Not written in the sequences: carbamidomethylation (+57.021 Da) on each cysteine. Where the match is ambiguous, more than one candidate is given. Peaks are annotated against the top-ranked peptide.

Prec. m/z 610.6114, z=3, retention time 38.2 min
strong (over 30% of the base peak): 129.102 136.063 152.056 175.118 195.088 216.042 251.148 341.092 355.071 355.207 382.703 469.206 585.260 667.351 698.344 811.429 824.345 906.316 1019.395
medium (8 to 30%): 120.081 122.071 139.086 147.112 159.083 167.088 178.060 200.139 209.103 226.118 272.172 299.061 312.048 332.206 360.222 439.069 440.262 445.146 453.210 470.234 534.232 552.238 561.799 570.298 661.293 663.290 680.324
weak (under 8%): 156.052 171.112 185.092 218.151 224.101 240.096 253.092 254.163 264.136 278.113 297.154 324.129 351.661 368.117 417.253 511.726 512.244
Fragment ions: [(147.112, "y1"), (218.151, "y2"), (355.207, "y3"), (470.234, "y4"), (585.260, "y5"), (698.344, "y6"), (811.429, "y7"), (195.088, "b2"), (663.290, "b6"), (906.316, "b7"), (1019.395, "b8"), (129.102, "y1-H2O"), (200.139, "y2-H2O"), (453.210, "y4-NH3"), (445.146, "b7-NH3 2+"), (324.129, "internal DHA"), (368.117, "internal DDH"), (469.206, "internal PQQD"), (216.042, "imm. Y(ph)")]
Proposed peptides:
1. GHPQQDY(ph)LIIDDHAK 99%
Formula: C77H117N22O28P
Calculated mass: 1828.8145 Da
Mass error: -1.2 ppm
Intensity explained: 45%
Cleavages seen: 10 of 14
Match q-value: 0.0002
Source protein: Terminal uridylyltransferase 7 (TUT7, Q5VYS8)
Species: Homo sapiens
Order not shown by the fragments: G1-H2, P3-D6

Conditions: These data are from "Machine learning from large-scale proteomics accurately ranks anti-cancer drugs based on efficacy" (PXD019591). The sample material stems from Homo sapiens. Sample conditions: material: cancer cell line. Digestion was done with trypsin. Note that the instrument was Q Exactive Plus.